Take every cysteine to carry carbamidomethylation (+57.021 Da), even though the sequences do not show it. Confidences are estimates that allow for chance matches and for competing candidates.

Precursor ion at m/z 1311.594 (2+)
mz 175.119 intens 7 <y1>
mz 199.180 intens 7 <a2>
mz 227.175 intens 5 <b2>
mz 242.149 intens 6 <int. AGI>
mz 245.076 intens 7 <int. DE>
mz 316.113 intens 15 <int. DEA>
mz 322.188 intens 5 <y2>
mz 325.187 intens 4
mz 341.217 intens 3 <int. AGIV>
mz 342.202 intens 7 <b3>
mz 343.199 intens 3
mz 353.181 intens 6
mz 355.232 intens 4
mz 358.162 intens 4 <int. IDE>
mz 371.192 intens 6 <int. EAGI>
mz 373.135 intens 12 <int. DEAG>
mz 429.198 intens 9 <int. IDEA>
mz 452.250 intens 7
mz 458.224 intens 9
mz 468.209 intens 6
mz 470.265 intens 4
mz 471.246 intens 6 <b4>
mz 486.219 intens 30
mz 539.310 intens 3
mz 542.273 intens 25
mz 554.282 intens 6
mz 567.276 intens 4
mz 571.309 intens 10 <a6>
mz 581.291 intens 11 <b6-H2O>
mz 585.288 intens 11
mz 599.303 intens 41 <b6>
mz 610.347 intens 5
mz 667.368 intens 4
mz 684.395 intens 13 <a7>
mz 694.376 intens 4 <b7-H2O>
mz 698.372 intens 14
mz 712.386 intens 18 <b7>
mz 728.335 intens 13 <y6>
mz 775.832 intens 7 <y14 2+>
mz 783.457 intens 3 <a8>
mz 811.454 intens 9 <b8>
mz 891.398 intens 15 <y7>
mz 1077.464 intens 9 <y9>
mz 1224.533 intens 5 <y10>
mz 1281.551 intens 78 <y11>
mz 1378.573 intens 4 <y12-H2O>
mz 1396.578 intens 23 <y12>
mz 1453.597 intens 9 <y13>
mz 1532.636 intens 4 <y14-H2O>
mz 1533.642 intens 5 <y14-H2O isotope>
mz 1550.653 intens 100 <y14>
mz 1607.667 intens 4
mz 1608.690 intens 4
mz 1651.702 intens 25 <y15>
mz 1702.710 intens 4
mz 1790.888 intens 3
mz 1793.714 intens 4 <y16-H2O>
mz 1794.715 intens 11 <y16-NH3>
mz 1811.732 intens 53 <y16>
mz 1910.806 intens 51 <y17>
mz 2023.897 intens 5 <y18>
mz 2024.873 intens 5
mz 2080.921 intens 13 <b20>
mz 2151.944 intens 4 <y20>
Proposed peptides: {"LIDEAGIVCTPGN[+0.9840]GFGEYGEGYFR": "99%"}
Intensity explained: 80%
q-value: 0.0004
Species: Aquifex aeolicus
Precursor neutral mass: 2621.173 Da
Residues whose order the peaks leave open: A5-G6, G16-E17, G19-E20, G21-Y22

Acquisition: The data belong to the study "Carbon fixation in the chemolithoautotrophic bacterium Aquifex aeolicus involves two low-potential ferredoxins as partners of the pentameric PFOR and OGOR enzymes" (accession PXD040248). The biological source of the sample is Aquifex aeolicus. Recorded for this sample: strain: VF5; material: cells; medium: SME mineral medium with thiosulfate under H2/CO2; time: late exponential phase; extract: total protein extract (5% SDS), S-Trap digestion. Digestion of the proteins employed trypsin. Mass spectrometer Q Exactive, fragmentation HCD.